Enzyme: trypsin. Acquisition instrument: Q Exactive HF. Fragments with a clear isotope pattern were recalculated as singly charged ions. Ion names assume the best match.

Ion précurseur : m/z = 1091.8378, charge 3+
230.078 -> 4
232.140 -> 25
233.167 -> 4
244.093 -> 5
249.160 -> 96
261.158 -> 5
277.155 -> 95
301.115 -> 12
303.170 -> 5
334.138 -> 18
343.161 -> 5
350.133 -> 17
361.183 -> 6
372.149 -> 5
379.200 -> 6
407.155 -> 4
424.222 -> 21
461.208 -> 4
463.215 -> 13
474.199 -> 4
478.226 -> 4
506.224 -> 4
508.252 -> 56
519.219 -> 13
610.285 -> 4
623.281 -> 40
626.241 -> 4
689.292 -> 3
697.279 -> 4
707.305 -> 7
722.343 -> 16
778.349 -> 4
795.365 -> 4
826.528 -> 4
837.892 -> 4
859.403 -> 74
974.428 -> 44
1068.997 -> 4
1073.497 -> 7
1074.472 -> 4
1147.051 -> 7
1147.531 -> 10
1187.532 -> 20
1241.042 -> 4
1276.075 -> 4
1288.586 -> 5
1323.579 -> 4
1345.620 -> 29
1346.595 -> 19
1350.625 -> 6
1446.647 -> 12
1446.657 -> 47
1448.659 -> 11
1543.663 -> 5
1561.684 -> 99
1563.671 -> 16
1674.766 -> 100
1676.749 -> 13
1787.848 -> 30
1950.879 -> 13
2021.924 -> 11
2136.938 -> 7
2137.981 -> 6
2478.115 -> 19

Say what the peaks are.
232.140 y2 | 361.183 y3 | 508.252 y4 | 623.281 y5 | 722.343 y6 | 859.403 y7 | 974.428 y8 | 1073.497 y9 | 1187.532 y10 | 1288.586 y11 | 1345.620 y12 | 1446.657 y13 | 1561.684 y14 | 1674.766 y15 | 837.892 y15 2+ | 1787.848 y16 | 1068.997 y19 2+ | 1147.051 y21 2+ | 277.155 b2 | 424.222 b3 | 610.285 b5 | 795.365 b7 | 1323.579 b13 | 1543.663 y14-H2O | 707.305 b6-NH3 | 1448.659 b27-NH3 2+ | 249.160 a2 | 230.078 internal-DN | 244.093 internal-GEG | 261.158 internal-LF | 301.115 internal-ADN | 334.138 internal-FAD | 343.161 internal-GEGV | 350.133 internal-DAY | 372.149 internal-ADNA | 463.215 internal-DAYI

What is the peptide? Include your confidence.
1) YLFADNAGEGVDAYIIDTGTNVDHVDFEGR - 99%

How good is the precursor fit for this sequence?
m/z calculated: 1091.8372. Resulting error: +0.5 ppm.

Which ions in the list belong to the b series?
b2, b3, b5, b7 and b13.

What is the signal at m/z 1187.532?
m/z 1187.532 is labelled y10, which refers to the last 10 residues (NVDHVDFEGR), charge 1+.

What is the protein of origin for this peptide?
Cerevisin (BJF96_g5295, L7W2D0), residues 179 to 208.